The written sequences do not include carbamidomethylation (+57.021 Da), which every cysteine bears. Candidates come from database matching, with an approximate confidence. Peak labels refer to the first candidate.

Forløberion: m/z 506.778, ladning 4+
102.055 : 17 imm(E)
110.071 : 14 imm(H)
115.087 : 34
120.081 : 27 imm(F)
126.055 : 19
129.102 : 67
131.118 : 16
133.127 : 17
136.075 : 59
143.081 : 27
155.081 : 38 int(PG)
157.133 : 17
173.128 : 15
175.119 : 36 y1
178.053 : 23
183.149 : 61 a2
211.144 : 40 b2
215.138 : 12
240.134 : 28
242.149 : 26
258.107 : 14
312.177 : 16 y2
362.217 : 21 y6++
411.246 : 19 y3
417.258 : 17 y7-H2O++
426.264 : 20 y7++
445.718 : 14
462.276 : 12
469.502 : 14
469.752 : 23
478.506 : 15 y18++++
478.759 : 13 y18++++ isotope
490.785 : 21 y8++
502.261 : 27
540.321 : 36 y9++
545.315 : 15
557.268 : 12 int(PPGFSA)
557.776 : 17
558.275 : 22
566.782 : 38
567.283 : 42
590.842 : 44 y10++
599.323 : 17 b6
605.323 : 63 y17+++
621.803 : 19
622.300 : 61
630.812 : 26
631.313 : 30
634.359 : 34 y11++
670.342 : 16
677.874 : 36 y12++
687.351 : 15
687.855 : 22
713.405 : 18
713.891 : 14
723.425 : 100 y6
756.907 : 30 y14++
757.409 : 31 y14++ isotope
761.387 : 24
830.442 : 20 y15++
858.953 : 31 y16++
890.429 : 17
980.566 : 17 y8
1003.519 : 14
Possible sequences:
  LPPGFSASSTVEKPSKVHR (high)
Molecular formula: C90H146N26O27
Bond coverage: 16 of 18
Protein match: Nuclear pore complex protein Nup155 (NUP155, O75694)
Position in protein: 392-410
Organism: Homo sapiens
Neutral mass: 2023.083 Da

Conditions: The analysed material came from Homo sapiens. Experimental condition: extract: whole proteome; method: triplex SILAC (light/medium/heavy), basic reversed-phase fractionation, Q Exactive; silac mix: light lenalidomide 1 uM, medium lenalidomide 10 uM, heavy DMSO; fraction: 09. Enzymatic digestion was performed using trypsin. Dissociation method: HCD.